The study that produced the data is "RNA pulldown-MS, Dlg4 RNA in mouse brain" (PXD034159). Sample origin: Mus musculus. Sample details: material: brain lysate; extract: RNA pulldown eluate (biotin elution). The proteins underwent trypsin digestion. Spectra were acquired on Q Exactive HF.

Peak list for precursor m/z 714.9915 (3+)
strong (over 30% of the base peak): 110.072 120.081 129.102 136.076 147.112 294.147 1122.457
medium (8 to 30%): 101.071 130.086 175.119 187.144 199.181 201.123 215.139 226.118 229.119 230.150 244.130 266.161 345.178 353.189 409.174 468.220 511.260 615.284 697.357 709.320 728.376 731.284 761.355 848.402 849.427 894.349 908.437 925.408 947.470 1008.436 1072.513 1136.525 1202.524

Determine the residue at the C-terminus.
The residue is lysine (K).

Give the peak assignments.
ion	m/z
y1 +K	147.112
y2 +M[Oxidation]	294.147
y3 +N[Deamidated]	409.174
y6 +SHK	761.355
y7 +F	908.437
y8²⁺ +L	511.260
y9 +D	1136.525
b2 +KD	244.130
b6	731.284
b7 +Y	894.349
b9 +LD	1122.457
b15²⁺	925.408
y1-H2O	129.102
y1-NH3	130.086
y2-CH4SO	230.150
y3-CH4SO	345.178
y6-CH4SO	697.357
b2-H2O	226.118
parent-NH3³⁺	709.320
int(LD-CO)	201.123
int(LD)	229.119
int(HK)	266.161
int(SHKN[Deamidated])	468.220
imm H	110.072
imm F	120.081
imm Y	136.076

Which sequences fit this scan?
KDDEENYLDLFSHKN[Deamidated]M[Oxidation]K (confidence 0.99)